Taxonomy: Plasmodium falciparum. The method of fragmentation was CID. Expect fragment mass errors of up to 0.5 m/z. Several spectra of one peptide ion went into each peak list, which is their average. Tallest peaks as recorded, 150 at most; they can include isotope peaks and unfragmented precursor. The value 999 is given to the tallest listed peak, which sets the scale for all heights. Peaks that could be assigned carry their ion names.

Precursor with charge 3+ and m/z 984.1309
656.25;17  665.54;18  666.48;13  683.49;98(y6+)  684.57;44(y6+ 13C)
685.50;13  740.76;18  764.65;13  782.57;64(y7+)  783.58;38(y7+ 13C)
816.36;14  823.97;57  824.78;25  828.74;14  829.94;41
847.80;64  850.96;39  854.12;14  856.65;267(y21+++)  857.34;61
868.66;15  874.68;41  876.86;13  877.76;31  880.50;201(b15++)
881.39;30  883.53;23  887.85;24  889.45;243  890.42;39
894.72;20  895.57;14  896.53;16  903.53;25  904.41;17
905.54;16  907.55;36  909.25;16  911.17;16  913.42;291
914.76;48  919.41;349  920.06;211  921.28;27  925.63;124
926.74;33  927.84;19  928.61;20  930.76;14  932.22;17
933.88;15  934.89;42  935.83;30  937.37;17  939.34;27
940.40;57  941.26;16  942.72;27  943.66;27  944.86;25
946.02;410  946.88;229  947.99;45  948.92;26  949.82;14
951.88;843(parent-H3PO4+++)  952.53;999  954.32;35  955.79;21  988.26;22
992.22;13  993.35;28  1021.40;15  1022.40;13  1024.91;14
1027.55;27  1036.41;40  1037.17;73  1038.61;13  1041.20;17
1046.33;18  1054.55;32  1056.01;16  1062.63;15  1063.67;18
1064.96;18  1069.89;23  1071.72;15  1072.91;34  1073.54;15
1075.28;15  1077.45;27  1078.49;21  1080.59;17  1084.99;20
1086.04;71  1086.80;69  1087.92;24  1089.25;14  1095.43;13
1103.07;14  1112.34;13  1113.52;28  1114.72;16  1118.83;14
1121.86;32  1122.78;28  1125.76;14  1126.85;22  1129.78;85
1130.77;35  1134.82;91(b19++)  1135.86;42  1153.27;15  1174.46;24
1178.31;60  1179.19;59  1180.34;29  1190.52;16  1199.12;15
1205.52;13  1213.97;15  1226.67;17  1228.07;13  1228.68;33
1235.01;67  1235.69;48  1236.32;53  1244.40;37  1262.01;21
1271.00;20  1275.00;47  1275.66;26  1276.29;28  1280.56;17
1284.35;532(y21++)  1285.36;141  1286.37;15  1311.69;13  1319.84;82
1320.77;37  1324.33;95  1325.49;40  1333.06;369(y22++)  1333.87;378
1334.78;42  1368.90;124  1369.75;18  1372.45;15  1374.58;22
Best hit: NTAPLVIC[+57.0215]SELHKS[+79.9663]EES[+79.9663]IVPRPEGK 30%; NTAPLVIC[+57.0215]S[+79.9663]ELHKSEES[+79.9663]IVPRPEGK 25%; NT[+79.9663]APLVIC[+57.0215]SELHKSEES[+79.9663]IVPRPEGK 20%; NTAPLVIC[+57.0215]S[+79.9663]ELHKS[+79.9663]EESIVPRPEGK 10%
Same sequence; the site is what is uncertain.